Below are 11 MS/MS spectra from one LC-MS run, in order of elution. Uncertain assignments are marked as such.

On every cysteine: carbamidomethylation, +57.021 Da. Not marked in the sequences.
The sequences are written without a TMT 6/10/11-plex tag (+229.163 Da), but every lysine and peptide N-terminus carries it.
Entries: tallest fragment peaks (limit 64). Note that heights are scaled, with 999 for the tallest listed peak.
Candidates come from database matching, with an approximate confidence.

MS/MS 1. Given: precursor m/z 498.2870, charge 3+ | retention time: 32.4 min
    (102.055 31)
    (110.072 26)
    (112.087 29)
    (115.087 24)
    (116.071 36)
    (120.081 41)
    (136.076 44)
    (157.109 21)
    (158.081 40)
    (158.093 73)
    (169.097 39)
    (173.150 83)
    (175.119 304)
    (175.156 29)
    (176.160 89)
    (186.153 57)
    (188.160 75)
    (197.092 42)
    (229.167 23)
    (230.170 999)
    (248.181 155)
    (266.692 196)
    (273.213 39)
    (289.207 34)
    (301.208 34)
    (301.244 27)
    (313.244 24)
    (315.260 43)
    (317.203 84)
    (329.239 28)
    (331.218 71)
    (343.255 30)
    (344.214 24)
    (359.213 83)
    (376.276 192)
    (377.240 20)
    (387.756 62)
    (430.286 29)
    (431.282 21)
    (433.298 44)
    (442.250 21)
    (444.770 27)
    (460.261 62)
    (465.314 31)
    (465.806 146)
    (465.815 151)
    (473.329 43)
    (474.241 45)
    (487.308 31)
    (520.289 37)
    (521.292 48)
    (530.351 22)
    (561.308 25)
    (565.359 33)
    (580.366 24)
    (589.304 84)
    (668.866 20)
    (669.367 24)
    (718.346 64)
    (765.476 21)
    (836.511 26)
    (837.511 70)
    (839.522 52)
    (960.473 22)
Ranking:
* TEEELEKR picked at isotope +1, 99%
Modified residues: only the fixed ones; Molecular formula: C58[13C]8H112N14[15N]2O22; Observed mass: 1491.839 Da (M+1 peak); Residues the ladder does not order: L5-E6
Ions assigned: immonium E 102.055, immonium R-NH3 112.087, y1-H2O 157.109, y1-NH3 158.093, y1 175.119, cleaved tag 230.170, y2²⁺ 266.692, b1 331.218, y4²⁺ 387.756, b2-H2O 442.250, b2 460.261, a3 561.308, b3 589.304, b4 718.346, b6 960.473

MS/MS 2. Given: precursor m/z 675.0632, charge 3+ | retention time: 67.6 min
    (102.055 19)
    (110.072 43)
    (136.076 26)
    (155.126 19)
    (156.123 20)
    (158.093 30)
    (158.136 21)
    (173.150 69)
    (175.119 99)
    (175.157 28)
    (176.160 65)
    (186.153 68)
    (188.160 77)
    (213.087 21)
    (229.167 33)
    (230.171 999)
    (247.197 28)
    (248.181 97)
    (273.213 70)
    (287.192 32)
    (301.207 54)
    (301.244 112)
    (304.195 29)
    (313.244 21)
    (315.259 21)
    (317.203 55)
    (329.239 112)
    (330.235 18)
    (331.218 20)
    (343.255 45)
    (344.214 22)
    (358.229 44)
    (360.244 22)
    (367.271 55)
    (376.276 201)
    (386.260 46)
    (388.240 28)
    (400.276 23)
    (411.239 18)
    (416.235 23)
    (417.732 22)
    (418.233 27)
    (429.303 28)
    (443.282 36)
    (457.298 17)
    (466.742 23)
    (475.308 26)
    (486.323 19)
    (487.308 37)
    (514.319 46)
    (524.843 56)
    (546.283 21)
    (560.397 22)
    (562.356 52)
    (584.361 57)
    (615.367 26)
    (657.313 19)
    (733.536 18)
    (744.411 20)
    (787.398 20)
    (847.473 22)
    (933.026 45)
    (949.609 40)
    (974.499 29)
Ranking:
* VGGATETEVSEKK picked at isotope +1, 99%
Modified residues: only the fixed ones; Molecular formula: C79[13C]12H155N18[15N]3O29; Observed mass: 2022.168 Da (M+1 peak); Residues the ladder does not order: T7-E8, S10-E11
Ions assigned: immonium E 102.055, cleaved tag 230.171, a1 301.244, b1 329.239, y2²⁺ 367.271, y1 376.276, b2 386.260, b3 443.282, y4²⁺ 475.308, a4 486.323, b4 514.319, y5²⁺ 524.843, b5 615.367, y2 733.536, b6 744.411, y12²⁺ 847.473, y4 949.609, b8 974.499

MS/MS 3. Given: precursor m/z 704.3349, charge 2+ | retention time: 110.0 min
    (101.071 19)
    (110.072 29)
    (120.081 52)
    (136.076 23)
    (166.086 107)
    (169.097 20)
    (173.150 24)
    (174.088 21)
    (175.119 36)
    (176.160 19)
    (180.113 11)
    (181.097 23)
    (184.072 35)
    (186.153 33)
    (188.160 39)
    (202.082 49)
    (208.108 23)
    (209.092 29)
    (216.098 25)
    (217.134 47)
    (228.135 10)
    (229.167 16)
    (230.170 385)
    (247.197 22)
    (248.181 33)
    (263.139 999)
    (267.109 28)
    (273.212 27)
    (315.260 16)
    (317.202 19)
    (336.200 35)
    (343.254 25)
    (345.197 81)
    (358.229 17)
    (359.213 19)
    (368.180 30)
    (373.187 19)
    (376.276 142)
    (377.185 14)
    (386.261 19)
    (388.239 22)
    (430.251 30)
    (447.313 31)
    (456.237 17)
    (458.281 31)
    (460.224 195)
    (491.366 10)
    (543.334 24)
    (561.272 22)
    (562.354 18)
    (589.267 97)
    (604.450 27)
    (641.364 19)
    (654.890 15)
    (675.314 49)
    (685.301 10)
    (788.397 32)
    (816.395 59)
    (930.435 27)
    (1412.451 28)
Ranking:
* DDENINSQPF, 99%
Modified residues: only the fixed ones; Molecular formula: C57[13C]4H91N14[15N]O23; Mass error: +2.5 ppm; Observed mass: 1406.655 Da; Residues the ladder does not order: N4-I5, S7-Q8
Ions assigned: immonium Q 101.071, immonium F 120.081, y1 166.086, int. NS-CO 174.088, int. NS-H2O 184.072, int. NS 202.082, int. SQ 216.098, int. NI 228.135, cleaved tag 230.170, y2 263.139, a1 317.202, b1 345.197, y3-H2O 373.187, b2 460.224, a3 561.272, b3 589.267, b4-H2O 685.301, a5 788.397, b5 816.395, b6 930.435

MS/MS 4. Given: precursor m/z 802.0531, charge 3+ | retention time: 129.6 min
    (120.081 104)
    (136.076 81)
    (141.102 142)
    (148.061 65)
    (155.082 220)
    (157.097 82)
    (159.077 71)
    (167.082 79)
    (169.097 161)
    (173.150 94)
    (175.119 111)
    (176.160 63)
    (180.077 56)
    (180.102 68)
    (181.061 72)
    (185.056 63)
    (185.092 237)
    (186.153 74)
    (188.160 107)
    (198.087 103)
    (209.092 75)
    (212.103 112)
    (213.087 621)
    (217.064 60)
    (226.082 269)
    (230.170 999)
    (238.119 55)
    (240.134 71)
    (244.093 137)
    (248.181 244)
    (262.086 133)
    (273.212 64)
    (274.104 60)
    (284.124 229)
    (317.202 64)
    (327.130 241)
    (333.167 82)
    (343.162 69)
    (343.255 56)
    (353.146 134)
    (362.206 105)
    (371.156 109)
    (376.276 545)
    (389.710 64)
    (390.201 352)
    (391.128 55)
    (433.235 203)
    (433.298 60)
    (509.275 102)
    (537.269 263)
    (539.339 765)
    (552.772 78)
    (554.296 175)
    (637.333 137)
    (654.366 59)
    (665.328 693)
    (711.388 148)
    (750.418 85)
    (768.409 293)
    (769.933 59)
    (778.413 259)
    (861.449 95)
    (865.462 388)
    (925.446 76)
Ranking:
* CFQIM(+15.99)NEPDASPGGDYK picked at isotope +1, 99%
Modified residues: oxidation on M5; Molecular formula: C98[13C]8H161N23[15N]2O34S2; Observed mass: 2403.137 Da (M+1 peak); Residues the ladder does not order: N6-S11
Ions assigned: immonium F 120.081, immonium Y 136.076, int. PG 155.082, int. SP-CO 157.097, int. AS 159.077, int. SP-H2O 167.082, int. SP 185.092, int. PGG 212.103, int. PD 213.087, int. NE-H2O 226.082, cleaved tag 230.170, int. NE 244.093, int. M(+15.99)N 262.086, int. DAS 274.104, int. PDA 284.124, int. PGGD 327.130, a1 362.206, int. PDAS 371.156, y1 376.276, b1 390.201, int. M(+15.99)NE 391.128, y6²⁺ 433.235, a2 509.275, b2 537.269, y2 539.339, a3 637.333, y3 654.366, b3 665.328, y4 711.388, a4 750.418, y5 768.409, b4 778.413, b5-CH4SO 861.449, y6 865.462, b5 925.446

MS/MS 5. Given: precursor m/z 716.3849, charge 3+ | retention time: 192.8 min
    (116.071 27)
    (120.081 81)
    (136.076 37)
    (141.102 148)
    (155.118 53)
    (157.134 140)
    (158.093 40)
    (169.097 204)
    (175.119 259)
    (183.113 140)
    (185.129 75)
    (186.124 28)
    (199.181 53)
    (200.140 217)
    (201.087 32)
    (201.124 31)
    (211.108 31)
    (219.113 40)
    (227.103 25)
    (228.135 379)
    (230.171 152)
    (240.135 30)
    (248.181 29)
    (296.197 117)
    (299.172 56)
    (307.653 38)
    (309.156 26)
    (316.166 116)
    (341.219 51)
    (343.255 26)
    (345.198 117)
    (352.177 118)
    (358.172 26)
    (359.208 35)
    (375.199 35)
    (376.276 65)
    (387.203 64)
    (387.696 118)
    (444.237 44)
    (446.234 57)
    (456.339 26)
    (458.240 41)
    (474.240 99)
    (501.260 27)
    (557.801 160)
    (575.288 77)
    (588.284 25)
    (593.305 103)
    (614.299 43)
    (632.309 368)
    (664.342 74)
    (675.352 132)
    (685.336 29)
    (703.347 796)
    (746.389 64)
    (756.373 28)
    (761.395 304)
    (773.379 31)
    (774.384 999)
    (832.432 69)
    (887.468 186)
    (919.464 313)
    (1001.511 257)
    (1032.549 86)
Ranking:
* DETGAAINLISAPAFAAER picked at isotope +1, 99%
Modified residues: only the fixed ones; Molecular formula: C91[13C]4H153N24[15N]O31; Observed mass: 2146.133 Da (M+1 peak); Residues the ladder does not order: A17-E18
Ions assigned: immonium F 120.081, int. AP-CO 141.102, int. AI-CO 157.134, y1-NH3 158.093, int. AP 169.097, y1 175.119, int. IS-H2O 183.113, int. AI 185.129, int. IN-CO 200.140, int. AE 201.087, int. IS 201.124, int. AF 219.113, int. IN 228.135, cleaved tag 230.171, int. APA 240.135, int. AIN 299.172, int. PAF 316.166, int. INL 341.219, b1 345.198, y3-NH3 358.172, y3 375.199, int. APAF 387.203, y4 446.234, int. PAFAA 458.240, b2 474.240, b3 575.288, y5 593.305, b4-H2O 614.299, b4 632.309, y6 664.342, a5 675.352, b5-H2O 685.336, b5 703.347, a6 746.389, b6-H2O 756.373, y7 761.395, b6 774.384, y8 832.432, b7 887.468, y9 919.464, b8 1001.511, y10 1032.549

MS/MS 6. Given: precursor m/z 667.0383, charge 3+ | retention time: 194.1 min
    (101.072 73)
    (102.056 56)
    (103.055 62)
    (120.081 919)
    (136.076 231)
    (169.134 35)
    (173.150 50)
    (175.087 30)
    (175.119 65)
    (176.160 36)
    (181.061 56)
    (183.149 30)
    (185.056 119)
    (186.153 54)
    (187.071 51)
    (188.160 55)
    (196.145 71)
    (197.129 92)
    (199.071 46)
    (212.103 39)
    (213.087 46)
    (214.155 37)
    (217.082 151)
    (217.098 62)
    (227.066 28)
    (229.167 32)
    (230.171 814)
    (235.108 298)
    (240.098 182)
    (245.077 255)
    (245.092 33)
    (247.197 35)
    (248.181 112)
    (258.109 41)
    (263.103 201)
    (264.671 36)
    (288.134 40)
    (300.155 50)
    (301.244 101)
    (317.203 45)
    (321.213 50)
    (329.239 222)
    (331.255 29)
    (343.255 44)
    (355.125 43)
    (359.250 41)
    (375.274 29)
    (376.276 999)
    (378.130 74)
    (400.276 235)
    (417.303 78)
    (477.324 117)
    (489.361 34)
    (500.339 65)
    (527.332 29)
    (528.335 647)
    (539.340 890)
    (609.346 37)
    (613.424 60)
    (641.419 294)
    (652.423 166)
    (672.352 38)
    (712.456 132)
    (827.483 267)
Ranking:
* VAQLADFDEQLYK picked at isotope +1, 99%
Modified residues: only the fixed ones; Molecular formula: C86[13C]8H146N18[15N]2O27; Observed mass: 1998.093 Da (M+1 peak); Residues the ladder does not order: F7-Q10
Ions assigned: immonium Q 101.072, immonium E 102.056, immonium F 120.081, immonium Y 136.076, int. AD 187.071, int. DE-CO 217.082, int. DE-H2O 227.066, cleaved tag 230.171, int. DF-CO 235.108, int. EQ-H2O 240.098, int. DE 245.077, int. EQ 258.109, int. DF 263.103, int. LAD 300.155, a1 301.244, b1 329.239, y1-NH3 359.250, y1 376.276, int. DFD 378.130, b2 400.276, a3 500.339, b3 528.335, y2 539.340, a4 613.424, b4 641.419, y3 652.423, b5 712.456, b6 827.483

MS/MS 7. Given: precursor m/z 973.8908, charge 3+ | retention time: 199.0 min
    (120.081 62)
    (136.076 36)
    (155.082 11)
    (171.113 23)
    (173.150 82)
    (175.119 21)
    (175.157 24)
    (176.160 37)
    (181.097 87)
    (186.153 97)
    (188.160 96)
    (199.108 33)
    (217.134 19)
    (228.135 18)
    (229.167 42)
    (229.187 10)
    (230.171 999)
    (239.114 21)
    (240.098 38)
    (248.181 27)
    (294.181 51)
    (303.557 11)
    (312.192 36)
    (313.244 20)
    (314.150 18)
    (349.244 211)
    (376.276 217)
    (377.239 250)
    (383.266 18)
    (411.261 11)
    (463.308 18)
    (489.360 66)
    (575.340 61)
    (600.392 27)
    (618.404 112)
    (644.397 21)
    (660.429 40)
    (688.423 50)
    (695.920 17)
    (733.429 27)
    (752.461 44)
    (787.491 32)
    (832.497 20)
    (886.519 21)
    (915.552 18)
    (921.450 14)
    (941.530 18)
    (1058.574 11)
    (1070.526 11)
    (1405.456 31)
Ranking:
* FPTLVQQQEDLSNKVDEIK picked at isotope +1, 99%
Modified residues: only the fixed ones; Molecular formula: C122[13C]12H219N28[15N]3O40; Observed mass: 2918.651 Da (M+1 peak); Residues the ladder does not order: P2-T3, Q7-D10, S12-K14
Ions assigned: immonium F 120.081, cleaved tag 230.171, int. PTL-H2O 294.181, int. PTL 312.192, a1 349.244, y1 376.276, b1 377.239, int. PTLV 411.261, y2 489.360, b3 575.340, y3-H2O 600.392, y3 618.404, a4 660.429, b4 688.423, y8²⁺ 695.920, y4 733.429, y9²⁺ 752.461, b5 787.491, y5 832.497, b6 915.552

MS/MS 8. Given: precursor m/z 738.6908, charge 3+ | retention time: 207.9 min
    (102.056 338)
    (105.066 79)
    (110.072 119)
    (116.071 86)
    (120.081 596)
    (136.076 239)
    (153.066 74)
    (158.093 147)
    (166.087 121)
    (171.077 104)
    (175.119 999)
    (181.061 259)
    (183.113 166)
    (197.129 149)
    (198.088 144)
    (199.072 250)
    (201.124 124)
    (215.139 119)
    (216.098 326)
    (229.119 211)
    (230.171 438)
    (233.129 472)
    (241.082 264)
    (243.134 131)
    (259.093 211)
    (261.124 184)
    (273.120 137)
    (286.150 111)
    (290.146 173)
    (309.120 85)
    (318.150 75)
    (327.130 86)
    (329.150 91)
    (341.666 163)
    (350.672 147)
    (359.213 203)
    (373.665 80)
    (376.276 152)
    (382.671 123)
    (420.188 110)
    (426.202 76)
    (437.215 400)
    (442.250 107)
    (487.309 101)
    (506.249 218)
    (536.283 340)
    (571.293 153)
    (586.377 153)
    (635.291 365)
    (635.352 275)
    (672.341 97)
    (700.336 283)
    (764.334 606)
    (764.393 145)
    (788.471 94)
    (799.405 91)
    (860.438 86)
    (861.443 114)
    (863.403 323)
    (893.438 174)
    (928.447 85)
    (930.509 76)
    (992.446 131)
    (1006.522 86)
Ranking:
* EM(+15.99)EEVESQIEEVVFDR picked at isotope +1, 99%
Modified residues: oxidation on M2; Molecular formula: C91[13C]4H150N21[15N]O36S; Observed mass: 2213.051 Da (M+1 peak); Residues the ladder does not order: S7-Q8
Ions assigned: immonium E 102.056, immonium F 120.081, y1-NH3 158.093, y1 175.119, int. SQ-H2O 198.088, int. EV-CO 201.124, int. IE-CO 215.139, int. SQ 216.098, int. EV 229.119, cleaved tag 230.171, int. EE-H2O 241.082, int. IE 243.134, int. EE 259.093, y2-NH3 273.120, y2 290.146, b1 359.213, y3-NH3 420.188, y3 437.215, b2-CH4SO 442.250, b2 506.249, y4 536.283, b3-CH4SO 571.293, b3 635.291, y5 635.352, b4-CH4SO 700.336, b4 764.334, y6 764.393, b5-CH4SO 799.405, b5 863.403, y7 893.438, b6-CH4SO 928.447, b6 992.446, y8 1006.522

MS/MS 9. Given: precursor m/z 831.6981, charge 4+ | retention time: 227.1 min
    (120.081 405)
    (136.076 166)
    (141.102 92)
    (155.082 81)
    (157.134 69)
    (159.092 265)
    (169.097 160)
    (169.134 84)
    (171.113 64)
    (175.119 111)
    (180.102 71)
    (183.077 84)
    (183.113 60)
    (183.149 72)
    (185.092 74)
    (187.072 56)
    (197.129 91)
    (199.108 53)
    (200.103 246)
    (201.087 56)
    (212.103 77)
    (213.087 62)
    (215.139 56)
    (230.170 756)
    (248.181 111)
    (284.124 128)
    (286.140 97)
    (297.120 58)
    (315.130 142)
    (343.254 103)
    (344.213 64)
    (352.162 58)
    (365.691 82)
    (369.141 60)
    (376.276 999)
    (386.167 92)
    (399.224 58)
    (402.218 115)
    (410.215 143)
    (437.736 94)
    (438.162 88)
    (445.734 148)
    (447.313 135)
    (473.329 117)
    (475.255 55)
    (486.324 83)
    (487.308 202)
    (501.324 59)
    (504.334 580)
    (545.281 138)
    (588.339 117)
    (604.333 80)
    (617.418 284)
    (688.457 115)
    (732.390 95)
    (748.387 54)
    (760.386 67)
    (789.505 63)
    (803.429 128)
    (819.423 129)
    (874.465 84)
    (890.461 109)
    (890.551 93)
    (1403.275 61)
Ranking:
* NM(+15.99)ISGAAQADVALLMVPADGNFTTAIQK picked at isotope +2, 70%
* NMISGAAQADVALLM(+15.99)VPADGNFTTAIQK picked at isotope +2, 15%
The doubt is over which residue is modified.
Observed mass: 3322.763 Da (M+2 peak)
Ions assigned for the first candidate: immonium F 120.081, int. GAA 200.103, cleaved tag 230.170, int. PAD 284.124, int. ADV 286.140, int. QAD 315.130, b1 344.213, y1 376.276, int. AQAD 386.167, int. DVAL 399.224, y2-H2O 486.324, y2-NH3 487.308, y2 504.334, b3 604.333, y3 617.418, y4 688.457, b5 748.387, y5 789.505, b6 819.423, b7 890.461, y6 890.551

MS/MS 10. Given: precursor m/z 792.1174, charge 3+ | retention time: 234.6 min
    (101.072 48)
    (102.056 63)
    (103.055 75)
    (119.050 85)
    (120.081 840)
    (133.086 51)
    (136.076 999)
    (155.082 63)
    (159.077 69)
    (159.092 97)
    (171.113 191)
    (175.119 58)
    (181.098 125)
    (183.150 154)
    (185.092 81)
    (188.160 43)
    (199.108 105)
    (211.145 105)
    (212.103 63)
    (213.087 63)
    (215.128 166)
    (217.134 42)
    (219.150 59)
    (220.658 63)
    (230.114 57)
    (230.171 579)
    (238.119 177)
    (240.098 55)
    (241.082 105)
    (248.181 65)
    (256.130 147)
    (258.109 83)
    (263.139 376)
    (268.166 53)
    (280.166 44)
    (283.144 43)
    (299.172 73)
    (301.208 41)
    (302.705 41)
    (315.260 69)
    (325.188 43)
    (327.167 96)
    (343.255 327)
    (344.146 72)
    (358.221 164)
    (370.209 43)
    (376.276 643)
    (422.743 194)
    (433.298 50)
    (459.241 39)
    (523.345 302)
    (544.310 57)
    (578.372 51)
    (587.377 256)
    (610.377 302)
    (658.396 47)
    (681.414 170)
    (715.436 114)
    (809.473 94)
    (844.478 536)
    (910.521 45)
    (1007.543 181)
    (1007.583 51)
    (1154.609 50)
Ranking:
* LPFQEYFVIPTGAASFK picked at isotope +1, 99%
Modified residues: only the fixed ones; Molecular formula: C110[13C]8H175N21[15N]2O28; Observed mass: 2373.330 Da (M+1 peak); Residues the ladder does not order: P2-F3, V8-I9, G12-A13
Ions assigned: immonium Q 101.072, immonium E 102.056, immonium F 120.081, immonium Y 136.076, int. TG 159.077, int. PT-CO 171.113, int. PT-H2O 181.098, int. IP-CO 183.150, int. PT 199.108, int. IP 211.145, int. TGA-H2O 212.103, int. TGA 230.114, cleaved tag 230.171, int. PTG-H2O 238.119, int. QE-H2O 240.098, int. PTG 256.130, int. QE 258.109, a1 315.260, int. PTGA 327.167, b1 343.255, y1 376.276, y2 523.345, b3 587.377, y3 610.377, y4 681.414, b4 715.436, y6 809.473, b5 844.478, y7 910.521, b6 1007.543, y8 1007.583, b7 1154.609

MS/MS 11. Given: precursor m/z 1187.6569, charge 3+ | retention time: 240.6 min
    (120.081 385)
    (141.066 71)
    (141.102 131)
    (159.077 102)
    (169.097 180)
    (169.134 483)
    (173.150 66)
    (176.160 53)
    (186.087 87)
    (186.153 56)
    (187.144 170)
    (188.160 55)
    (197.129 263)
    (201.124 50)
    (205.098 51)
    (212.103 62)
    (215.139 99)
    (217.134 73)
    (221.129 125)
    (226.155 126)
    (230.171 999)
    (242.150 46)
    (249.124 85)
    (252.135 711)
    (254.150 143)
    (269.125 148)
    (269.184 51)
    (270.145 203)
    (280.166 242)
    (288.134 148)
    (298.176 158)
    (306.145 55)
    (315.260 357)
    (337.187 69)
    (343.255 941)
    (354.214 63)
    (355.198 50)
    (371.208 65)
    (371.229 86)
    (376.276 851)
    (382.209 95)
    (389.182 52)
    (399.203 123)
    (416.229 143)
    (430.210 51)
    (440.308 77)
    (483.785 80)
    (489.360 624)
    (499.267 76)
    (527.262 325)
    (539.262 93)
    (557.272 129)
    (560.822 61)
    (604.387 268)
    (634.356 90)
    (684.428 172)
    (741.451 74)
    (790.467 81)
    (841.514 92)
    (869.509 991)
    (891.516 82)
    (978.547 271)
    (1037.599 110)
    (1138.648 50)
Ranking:
* LPPFGQPATFGTIGAGTITDPVTLSTWDLK picked at isotope +1, 90%
Modified residues: only the fixed ones; Molecular formula: C160[13C]8H261N35[15N]2O47; Observed mass: 3559.949 Da (M+1 peak); Residues the ladder does not order: P3-F4, P7-A8, F10-L24
Ions assigned: immonium F 120.081, int. GT-H2O 141.066, int. PA-CO 141.102, int. GT 159.077, int. PA 169.097, int. PV-CO 169.134, int. GQ 186.087, int. TI-CO 187.144, int. PV 197.129, int. VT 201.124, int. FG 205.098, int. TI 215.139, int. TF-CO 221.129, cleaved tag 230.171, int. IGA 242.150, int. TF 249.124, int. PAT-H2O 252.135, int. PAT 270.145, int. PVT-H2O 280.166, int. TW 288.134, int. PVT 298.176, int. TFG 306.145, a1 315.260, b1 343.255, y1 376.276, int. PPFG 399.203, int. PFGQ 430.210, b2 440.308, y2 489.360, int. PPFGQ 527.262, y3 604.387, b4 684.428, b5 741.451, y4 790.467, a6 841.514, b6 869.509, y5 891.516, y6 978.547, b8 1037.599, b9 1138.648

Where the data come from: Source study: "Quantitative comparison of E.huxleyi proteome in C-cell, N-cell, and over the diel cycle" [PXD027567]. Sample origin: Emiliania huxleyi. The enzyme used for digestion was trypsin. How were the spectra acquired? On Q Exactive HF, using HCD.